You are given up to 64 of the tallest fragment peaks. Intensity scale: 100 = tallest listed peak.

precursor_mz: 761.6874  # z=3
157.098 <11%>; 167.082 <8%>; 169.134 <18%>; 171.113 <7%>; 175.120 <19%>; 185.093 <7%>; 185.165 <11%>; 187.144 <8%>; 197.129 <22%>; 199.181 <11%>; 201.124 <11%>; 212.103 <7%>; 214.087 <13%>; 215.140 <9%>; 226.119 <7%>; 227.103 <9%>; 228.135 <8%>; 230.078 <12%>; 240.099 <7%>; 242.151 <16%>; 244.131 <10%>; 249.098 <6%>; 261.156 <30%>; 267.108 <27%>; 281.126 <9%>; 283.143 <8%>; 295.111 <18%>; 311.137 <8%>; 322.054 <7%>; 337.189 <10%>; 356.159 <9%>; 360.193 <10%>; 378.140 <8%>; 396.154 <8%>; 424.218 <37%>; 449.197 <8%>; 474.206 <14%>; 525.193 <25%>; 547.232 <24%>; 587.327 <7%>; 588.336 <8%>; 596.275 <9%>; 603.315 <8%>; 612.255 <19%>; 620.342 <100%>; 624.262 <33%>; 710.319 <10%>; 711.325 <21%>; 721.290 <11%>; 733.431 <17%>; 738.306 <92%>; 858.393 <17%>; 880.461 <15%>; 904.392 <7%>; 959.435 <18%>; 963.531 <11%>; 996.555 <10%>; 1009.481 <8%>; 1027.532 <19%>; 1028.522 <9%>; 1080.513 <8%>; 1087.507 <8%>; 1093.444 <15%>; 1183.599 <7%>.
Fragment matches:
157.098: int(PS-CO)
167.082: int(PS-H2O)
169.134: int(PV-CO)
185.093: int(PS)
197.129: int(PV)
212.103: int(NP)
244.131: y2-NH3
249.098: b2-H2O
261.156: y2
267.108: b2
283.143: int(YF-CO)
295.111: int(FM(ox))
311.137: int(YF)
356.159: int(PSNG)
360.193: int(PVY)
378.140: b3-H2O
396.154: b3
424.218: y3
525.193: b4
547.232: b10²⁺
603.315: y5-NH3
620.342: y5
624.262: b5
721.290: b6-NH3
733.431: y6
738.306: b6
880.461: y7
904.392: b8-H2O
963.531: y8-CH4SO
1027.532: y8
1093.444: b10
Candidate: HEEEVNPSNGYFM(ox)IPVYNK, 0.99
PTMs: oxidation on M13 | Chemical formula: C102H147N25O33S | Bond coverage: 12 of 18 | From protein: Nicotinic receptor-associated protein 4 (nra-4, H2KYE0) | Position in protein: 53-71 | Protein's organism: Caenorhabditis elegans

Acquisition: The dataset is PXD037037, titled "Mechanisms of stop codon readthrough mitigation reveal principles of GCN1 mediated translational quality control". Species listed for the study: Caenorhabditis elegans and Homo sapiens. enzyme=trypsin. The fragmentation method was HCD, and the measurements were made on Q Exactive HF.